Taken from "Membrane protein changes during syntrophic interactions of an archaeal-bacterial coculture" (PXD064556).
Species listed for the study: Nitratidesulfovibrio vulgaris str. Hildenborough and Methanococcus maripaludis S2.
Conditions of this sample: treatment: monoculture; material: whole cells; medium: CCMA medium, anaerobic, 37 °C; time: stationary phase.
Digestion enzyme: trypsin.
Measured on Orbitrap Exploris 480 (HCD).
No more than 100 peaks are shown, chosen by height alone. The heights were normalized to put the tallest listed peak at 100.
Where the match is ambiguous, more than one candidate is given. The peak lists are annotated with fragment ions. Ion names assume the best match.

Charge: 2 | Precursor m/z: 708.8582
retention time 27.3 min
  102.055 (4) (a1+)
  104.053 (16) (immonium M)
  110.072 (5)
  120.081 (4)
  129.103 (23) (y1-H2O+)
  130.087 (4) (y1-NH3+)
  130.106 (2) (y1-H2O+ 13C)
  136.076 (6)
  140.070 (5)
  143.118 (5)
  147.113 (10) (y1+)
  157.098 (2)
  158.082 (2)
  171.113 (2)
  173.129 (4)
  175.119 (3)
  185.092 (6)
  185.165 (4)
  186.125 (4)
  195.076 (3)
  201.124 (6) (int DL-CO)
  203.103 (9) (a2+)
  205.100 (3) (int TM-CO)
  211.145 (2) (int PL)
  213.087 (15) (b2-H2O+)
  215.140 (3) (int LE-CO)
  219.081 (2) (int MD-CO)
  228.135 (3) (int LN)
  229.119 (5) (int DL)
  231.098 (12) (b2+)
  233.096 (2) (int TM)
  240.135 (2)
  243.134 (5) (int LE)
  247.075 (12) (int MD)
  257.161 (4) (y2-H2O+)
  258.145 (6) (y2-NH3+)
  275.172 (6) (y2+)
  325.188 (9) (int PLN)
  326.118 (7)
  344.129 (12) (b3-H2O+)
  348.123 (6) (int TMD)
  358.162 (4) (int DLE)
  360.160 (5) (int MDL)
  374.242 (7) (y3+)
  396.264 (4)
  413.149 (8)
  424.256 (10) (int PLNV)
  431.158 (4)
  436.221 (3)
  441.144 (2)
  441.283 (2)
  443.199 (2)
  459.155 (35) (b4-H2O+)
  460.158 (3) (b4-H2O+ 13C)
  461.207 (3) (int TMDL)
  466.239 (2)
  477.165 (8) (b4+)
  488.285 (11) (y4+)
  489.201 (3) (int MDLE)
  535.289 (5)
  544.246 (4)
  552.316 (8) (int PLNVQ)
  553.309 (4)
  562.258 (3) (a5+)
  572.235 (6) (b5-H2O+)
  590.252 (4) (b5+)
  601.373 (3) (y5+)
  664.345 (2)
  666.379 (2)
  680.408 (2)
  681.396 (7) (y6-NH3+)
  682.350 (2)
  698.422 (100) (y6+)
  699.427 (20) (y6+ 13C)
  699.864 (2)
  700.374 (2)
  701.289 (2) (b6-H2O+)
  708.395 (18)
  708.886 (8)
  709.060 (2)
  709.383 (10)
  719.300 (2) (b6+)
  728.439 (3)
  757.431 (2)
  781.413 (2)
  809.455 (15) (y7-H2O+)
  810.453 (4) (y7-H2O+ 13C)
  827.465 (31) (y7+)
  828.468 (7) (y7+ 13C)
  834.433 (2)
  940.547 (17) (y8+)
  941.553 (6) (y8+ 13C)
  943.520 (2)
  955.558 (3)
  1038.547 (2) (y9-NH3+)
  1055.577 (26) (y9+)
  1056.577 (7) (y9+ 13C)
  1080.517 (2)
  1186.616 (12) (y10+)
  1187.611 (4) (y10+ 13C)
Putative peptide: ETMDLEPLNVQK
Confidence in the match: 99%
Chemical formula: C60H101N15O22S
Monoisotopic mass: 1415.6966 Da
Precursor error: +3.7 ppm
Explained intensity: 77%
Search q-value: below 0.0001
Organism: Methanococcus maripaludis
Observed mass: 1415.702 Da